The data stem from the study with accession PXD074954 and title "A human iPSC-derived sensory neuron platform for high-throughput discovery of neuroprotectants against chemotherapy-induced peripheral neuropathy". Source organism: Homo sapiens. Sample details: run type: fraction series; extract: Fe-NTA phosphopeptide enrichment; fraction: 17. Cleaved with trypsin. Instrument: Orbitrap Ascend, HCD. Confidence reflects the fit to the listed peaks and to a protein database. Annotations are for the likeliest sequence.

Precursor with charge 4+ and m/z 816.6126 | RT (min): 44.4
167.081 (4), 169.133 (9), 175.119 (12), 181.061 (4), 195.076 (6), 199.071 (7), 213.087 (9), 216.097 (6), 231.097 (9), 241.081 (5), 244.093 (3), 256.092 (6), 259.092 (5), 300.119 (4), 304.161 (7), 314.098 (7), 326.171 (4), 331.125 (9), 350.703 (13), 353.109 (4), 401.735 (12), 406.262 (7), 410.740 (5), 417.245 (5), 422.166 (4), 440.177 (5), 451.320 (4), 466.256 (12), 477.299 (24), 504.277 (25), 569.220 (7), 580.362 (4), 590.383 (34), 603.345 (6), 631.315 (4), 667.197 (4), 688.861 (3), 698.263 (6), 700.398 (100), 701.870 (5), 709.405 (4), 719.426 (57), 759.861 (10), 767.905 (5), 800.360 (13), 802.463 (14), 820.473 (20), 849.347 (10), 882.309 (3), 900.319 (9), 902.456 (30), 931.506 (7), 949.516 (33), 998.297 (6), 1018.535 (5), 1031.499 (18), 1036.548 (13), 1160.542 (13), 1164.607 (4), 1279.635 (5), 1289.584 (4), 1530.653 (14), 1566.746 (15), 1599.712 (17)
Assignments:
175.119 y1
213.087 internal-DP
216.097 internal-SQ
231.097 internal-ET
241.081 internal-EE-H2O
244.093 internal-QD
259.092 internal-EE
300.119 internal-SDP
304.161 y2
331.125 internal-SQD
350.703 y6 2+
406.262 b1
417.245 y3
477.299 b2
504.277 y4
590.383 b3
603.345 y5
667.197 internal-PS[+79.9663]GSEE
700.398 y6
719.426 b4
800.360 y15-H3PO4 2+
802.463 b5-H2O
820.473 b5
849.347 y15 2+
902.456 y8
931.506 b6-H2O
949.516 b6
1018.535 b7-H2O
1031.499 y9
1036.548 b7
1160.542 y10
1164.607 b8
1279.635 b9
1289.584 y11
1566.746 b12
1599.712 y15-H3PO4
Potential peptides:
- [+304.2071]-TALETESQDSAEPS[+79.9663]GSEEESDPVSLER, probability 50%
- [+304.2071]-TALETESQDSAEPSGS[+79.9663]EEESDPVSLER, probability 50%
Taxon: Homo sapiens
Neutral mass: 3262.421 Da